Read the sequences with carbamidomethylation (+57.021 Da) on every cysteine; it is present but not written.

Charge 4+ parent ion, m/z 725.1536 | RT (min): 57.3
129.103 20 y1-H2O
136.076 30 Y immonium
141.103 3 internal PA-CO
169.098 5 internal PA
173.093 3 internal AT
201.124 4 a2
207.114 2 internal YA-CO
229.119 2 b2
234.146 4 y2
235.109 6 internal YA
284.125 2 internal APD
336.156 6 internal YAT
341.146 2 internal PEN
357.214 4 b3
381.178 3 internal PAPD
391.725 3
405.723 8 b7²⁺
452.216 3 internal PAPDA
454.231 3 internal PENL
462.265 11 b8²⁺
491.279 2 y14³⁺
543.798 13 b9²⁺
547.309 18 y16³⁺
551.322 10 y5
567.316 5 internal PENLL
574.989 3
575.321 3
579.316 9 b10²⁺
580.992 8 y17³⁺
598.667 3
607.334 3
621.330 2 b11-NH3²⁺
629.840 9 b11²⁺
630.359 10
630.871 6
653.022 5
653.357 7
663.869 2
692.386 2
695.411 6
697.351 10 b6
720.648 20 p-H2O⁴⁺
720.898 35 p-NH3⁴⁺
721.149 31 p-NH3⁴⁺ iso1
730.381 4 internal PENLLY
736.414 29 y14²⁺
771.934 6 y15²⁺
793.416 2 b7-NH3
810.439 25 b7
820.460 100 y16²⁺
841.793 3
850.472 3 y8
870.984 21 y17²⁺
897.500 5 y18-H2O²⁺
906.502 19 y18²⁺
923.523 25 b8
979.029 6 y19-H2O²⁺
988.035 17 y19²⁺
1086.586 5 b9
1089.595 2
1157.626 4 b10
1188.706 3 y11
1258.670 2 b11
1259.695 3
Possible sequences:
  DLKPENLLYATPAPDAPLKIADFGLSK (0.99)
PTMs: none; Formula: C134H213N31O40; Share of listed intensity explained: 91%; Species: Homo sapiens

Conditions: The origin of the sample is Homo sapiens. Digestion was done with trypsin. MS/MS fragmentation: HCD.